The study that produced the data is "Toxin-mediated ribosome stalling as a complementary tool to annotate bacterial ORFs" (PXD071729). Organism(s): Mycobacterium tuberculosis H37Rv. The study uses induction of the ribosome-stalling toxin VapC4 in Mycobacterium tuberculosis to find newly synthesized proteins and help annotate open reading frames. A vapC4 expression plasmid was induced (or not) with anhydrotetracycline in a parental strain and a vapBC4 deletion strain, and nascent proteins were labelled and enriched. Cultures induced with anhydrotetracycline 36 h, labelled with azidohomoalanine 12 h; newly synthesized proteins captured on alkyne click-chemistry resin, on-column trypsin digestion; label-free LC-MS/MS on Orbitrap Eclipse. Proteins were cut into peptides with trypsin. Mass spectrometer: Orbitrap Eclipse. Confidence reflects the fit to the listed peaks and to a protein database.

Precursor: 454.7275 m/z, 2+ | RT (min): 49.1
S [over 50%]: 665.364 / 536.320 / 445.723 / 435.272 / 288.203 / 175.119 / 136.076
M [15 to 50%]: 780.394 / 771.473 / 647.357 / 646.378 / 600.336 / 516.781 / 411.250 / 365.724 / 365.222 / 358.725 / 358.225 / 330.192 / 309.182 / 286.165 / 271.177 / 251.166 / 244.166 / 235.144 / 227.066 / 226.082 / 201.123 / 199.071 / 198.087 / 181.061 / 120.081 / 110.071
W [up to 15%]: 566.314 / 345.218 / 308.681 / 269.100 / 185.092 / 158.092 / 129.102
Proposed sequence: QDETFLR
Probability correct: 99%
Mods: none | Elemental formula: C39H61N11O14 | Calculated monoisotopic mass: 907.4399 Da | Error: +0.6 ppm | Share of listed intensity explained: 48% | Bonds covered: 6 of 6 | Source protein: Iron-sulfur cluster assembly SufBD family protein Rv1461 (Rv1461, P9WFP7) | Residues: 478-484
Peak assignments: 175.119 is y1+; 288.203 is y2+; 435.272 is y3+; 536.320 is y4+; 665.364 is y5+; 780.394 is y6+; 158.092 is y1-NH3+; 271.177 is y2-NH3+; 647.357 is y5-H2O+; 226.082 is b2-H2O+; 227.066 is b2-NH3+; 445.723 is parent-H2O++; 120.081 is F immonium